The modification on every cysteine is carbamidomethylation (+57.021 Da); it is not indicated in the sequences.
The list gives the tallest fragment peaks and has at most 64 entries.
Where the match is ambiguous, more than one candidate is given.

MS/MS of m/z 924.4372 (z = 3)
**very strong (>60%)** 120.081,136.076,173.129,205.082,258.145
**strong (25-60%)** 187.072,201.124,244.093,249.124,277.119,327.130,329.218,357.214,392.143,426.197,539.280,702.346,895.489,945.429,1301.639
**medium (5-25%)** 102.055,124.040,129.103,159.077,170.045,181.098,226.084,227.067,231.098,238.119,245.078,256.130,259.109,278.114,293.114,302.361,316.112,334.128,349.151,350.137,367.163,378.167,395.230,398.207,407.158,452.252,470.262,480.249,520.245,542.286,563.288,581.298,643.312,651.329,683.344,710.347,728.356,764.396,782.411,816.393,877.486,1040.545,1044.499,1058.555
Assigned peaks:
102.055: E immonium
120.081: F immonium
136.076: Y immonium
173.129: a2
187.072: y2-H2O
201.124: b2
205.082: y2
226.084: internal-NE-H2O
227.067: internal-ED-H2O
231.098: internal-TE
238.119: internal-GPT-H2O
244.093: internal-NE
245.078: internal-ED
249.124: internal-EF-CO
256.130: internal-GPT
258.145: b3
259.109: internal-EF-H2O
277.119: internal-EF
278.114: internal-YN
293.114: internal-YE
316.112: y3-H2O
327.130: internal-PND
329.218: a4
334.128: y3
350.137: internal-YEG
357.214: b4
378.167: internal-TEF
392.143: internal-FED
407.158: internal-YNE
426.197: internal-VPND
520.245: internal-LYNE
539.280: internal-PNDVL
542.286: internal-PTLTE
702.346: internal-PNDVLY
764.396: b8-H2O
782.411: b8
877.486: b9-H2O
895.489: b9
1040.545: b10-H2O
1058.555: b10
1301.639: b12
Putative peptide: TVGVPNDVLYNEVYEGPTLTEFEDA
Conf.: highly likely
Mods: none
Calculated mass: 2770.2861 Da
Error: +1.3 ppm
Matched intensity: 77%
Bonds covered: 9 of 24
Observed mass: 2770.290 Da
Order not fixed by the main ion series: T1-V2, P5-V8, N11-E12, V13-F22, D24-A25

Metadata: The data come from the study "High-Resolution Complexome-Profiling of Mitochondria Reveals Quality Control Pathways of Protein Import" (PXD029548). organism=Saccharomyces cerevisiae. Complexome profiling of yeast mitochondria: digitonin-solubilised mitochondrial protein assemblies were separated by blue native gel electrophoresis, the gel lane was cryo-sliced into 0.3 mm slices and each slice was analysed by quantitative LC-MS to build abundance-mass profiles for the mitochondrial proteome. The profiles were used to find assemblies and quality-control factors at the protein import gate. Conditions of this sample: material: isolated mitochondria; extract: digitonin-solubilised protein complexes, blue native gel slice; fraction: gel slice 113. The digest was prepared with trypsin. The experiment used Orbitrap Exploris 480 as its mass spectrometer.